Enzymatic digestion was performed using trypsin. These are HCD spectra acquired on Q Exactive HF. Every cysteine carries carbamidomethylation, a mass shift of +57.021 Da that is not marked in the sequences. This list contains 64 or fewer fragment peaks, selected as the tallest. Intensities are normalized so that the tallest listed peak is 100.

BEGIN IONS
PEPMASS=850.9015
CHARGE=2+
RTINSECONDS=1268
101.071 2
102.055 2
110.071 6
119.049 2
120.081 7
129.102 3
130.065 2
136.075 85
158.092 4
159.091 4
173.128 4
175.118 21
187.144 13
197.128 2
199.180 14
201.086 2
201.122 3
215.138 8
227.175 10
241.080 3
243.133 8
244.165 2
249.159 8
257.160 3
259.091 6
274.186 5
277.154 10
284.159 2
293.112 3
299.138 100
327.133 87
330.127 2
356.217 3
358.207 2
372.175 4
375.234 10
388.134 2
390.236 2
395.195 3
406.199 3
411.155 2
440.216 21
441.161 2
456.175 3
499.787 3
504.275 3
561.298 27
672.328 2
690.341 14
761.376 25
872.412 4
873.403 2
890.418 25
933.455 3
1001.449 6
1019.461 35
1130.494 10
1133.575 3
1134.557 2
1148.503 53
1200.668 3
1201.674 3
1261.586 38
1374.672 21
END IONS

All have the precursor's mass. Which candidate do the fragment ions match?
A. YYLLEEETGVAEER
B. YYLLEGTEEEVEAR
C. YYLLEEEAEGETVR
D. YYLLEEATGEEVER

Which one? C, YYLLEEEAEGETVR. For the b and y ions, the match counts are 9 for A, 7 for B, 14 for C and 8 for D.

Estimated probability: 0.99
Fragment matches: immonium E = 102.055, immonium Y = 136.075, y1-17 = 158.092, internal TV-28 = 173.128, y1 = 175.118, internal LL-28 = 199.180, internal EA = 201.086, internal TV = 201.122, internal LE-28 = 215.138, internal LL = 227.175, internal EE-18 = 241.080, internal LE = 243.133, internal YL-28 = 249.159, y2-17 = 257.160, internal EE = 259.091, y2 = 274.186, internal YL = 277.154, a2 = 299.138, b2 = 327.133, internal EEA = 330.127, internal LLE = 356.217, y3-17 = 358.207, internal LEE = 372.175, y3 = 375.234, internal EEE = 388.134, internal YLL = 390.236, b3 = 440.216, y4 = 504.275, y5 = 561.298, y6-18 = 672.328, y6 = 690.341, y7 = 761.376, y8-18 = 872.412, y8 = 890.418, y9-18 = 1001.449, y9 = 1019.461, y10-18 = 1130.494, y10 = 1148.503, y11 = 1261.586, y12 = 1374.672